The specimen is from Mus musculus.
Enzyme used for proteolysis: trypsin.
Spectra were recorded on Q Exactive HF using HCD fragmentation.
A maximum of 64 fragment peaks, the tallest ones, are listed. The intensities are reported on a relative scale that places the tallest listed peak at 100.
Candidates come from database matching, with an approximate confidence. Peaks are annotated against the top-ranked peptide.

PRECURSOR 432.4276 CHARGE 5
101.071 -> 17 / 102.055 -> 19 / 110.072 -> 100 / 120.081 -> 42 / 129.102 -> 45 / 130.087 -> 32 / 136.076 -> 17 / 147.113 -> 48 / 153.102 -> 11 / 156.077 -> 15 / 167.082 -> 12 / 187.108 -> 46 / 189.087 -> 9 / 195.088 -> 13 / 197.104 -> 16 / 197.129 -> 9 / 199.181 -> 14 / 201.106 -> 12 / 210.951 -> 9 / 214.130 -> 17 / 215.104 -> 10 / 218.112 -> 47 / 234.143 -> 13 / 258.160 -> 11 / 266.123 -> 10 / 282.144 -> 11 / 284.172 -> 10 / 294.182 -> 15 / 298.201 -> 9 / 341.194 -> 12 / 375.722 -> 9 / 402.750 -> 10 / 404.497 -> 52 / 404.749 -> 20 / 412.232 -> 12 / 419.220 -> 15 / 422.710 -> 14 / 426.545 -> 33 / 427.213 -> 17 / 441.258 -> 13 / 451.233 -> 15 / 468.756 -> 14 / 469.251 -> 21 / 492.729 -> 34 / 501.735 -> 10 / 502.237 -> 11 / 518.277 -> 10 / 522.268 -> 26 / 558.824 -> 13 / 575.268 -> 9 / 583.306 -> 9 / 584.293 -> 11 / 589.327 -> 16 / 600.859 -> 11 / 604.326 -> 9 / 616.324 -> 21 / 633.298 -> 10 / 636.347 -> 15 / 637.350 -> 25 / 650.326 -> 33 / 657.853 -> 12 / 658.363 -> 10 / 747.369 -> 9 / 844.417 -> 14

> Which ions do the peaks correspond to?
101.07 -> Q immonium, 110.07 -> H immonium, 120.08 -> F immonium, 129.10 -> y1-H2O, 130.09 -> y1-NH3, 147.11 -> y1, 197.10 -> b2-NH3, 214.13 -> b2, 266.12 -> internal AGH, 282.14 -> y8³⁺, 284.17 -> y2, 341.19 -> y3, 412.23 -> y4, 419.22 -> b8²⁺, 422.71 -> y8²⁺, 441.26 -> b4, 468.76 -> b9²⁺, 469.25 -> y5, 589.33 -> b11²⁺, 616.32 -> y6, 657.85 -> b12²⁺, 747.37 -> y7, 844.42 -> y8

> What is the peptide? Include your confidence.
{"GRINATSHVIQHPMFGAGHK": "99%"}

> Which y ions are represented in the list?
y1, y2, y3, y4, y5, y6, y7 and y8.

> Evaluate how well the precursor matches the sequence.
The calculated value is m/z 432.4276, and the resulting error is +0.1 ppm.

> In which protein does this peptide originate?
Dual E2 ubiquitin-conjugating enzyme/E3 ubiquitin-protein ligase BIRC6 (Birc6, O88738), residues 3858 to 3877.